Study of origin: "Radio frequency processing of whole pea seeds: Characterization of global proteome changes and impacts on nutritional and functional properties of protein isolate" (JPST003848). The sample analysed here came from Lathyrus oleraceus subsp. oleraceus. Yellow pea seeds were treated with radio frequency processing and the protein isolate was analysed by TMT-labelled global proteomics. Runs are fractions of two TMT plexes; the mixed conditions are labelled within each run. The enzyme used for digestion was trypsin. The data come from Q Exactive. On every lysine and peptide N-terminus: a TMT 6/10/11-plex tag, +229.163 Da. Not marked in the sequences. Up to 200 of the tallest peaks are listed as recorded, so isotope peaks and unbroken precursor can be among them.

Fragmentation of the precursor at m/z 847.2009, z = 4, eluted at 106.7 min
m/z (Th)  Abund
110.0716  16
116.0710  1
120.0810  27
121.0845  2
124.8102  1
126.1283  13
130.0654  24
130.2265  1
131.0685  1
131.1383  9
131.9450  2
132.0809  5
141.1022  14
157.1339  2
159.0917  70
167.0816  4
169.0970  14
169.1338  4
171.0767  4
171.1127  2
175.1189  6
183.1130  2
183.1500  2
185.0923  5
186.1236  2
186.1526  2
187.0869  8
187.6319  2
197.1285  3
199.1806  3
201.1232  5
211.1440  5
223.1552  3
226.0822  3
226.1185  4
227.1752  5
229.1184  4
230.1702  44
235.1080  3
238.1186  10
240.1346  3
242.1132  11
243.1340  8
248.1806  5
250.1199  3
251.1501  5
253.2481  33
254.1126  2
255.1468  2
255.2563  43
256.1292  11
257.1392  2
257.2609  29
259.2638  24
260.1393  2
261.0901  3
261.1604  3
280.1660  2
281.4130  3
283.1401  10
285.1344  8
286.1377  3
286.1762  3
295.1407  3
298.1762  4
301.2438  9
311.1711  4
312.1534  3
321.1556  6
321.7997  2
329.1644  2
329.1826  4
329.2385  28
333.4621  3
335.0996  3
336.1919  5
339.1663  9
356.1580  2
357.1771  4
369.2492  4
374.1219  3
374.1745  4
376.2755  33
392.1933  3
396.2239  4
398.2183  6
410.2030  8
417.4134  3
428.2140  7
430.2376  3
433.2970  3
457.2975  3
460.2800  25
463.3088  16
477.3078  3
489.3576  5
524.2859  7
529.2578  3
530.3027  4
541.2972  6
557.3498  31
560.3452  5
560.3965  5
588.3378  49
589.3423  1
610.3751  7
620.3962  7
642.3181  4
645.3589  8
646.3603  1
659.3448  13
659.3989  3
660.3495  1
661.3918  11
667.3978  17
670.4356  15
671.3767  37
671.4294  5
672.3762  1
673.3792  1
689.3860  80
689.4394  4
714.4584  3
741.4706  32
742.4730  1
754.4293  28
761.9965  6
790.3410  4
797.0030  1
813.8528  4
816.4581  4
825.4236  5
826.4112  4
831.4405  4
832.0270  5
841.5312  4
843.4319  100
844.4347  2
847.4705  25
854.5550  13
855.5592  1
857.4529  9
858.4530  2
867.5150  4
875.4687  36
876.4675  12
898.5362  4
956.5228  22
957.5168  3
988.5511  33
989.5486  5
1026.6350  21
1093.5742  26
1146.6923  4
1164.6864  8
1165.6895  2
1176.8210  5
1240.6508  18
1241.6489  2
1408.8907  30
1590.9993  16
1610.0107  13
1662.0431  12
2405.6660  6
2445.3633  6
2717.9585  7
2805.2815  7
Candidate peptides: {"VMQTWLPASTALLEMMIFHLPSPSTAQR": "90%"}
Formula: C150[13C]4H246N37[15N]O41S3; Theoretical neutral mass: 3384.7599 Da; Mass error: +4.3 ppm; Explained intensity: 54%; Bond coverage: 12 of 27
Peak identities: imm(H) 110.0716, imm(F) 120.0810, imm(F) iso1 121.0845, reporter 126.1283, reporter 131.1383, internal-PA-CO 141.1022, imm(W) 159.0917, internal-PS-H2O 167.0816, internal-PA 169.0970, y1+ 175.1189, internal-LP-CO 183.1500, internal-PS 185.0923, internal-LL-CO 199.1806, internal-LP 211.1440, internal-HL-CO 223.1552, internal-LL 227.1752, intact tag 230.1702, internal-PAS-H2O 238.1186, internal-LE 243.1340, internal-HL 251.1501, internal-PAS 256.1292, internal-FH-CO 257.1392, internal-EM 261.0901, internal-IF 261.1604, internal-LPS-H2O 280.1660, internal-FH 285.1344, internal-PST 286.1377, internal-TAL 286.1762, internal-LPS 298.1762, a1+ 301.2438, b1+ 329.2385, internal-PAST 357.1771, internal-LEM 374.1745, internal-IFH 398.2183, internal-PASTA 428.2140, b2+ 460.2800, internal-MIFH 529.2578, internal-PASTAL 541.2972, a3+ 560.3452, b3+ 588.3378, b3+ iso1 589.3423, y6-NH3+ 642.3181, y6+ 659.3448, y6+ iso1 660.3495, a4+ 661.3918, b4-H2O+ 671.3767, b4-H2O+ iso1 672.3762, b4-H2O+ iso2 673.3792, b4+ 689.3860, y8-H2O+ 825.4236, y8-NH3+ 826.4112, y8+ 843.4319, y8+ iso1 844.4347, a5+ 847.4705, b5-H2O+ 857.4529, b5-H2O+ iso1 858.4530, b5+ 875.4687, b5+ iso1 876.4675, y9+ 956.5228, b6+ 988.5511, b6+ iso1 989.5486, y10+ 1093.5742, y11+ 1240.6508, y11+ iso1 1241.6489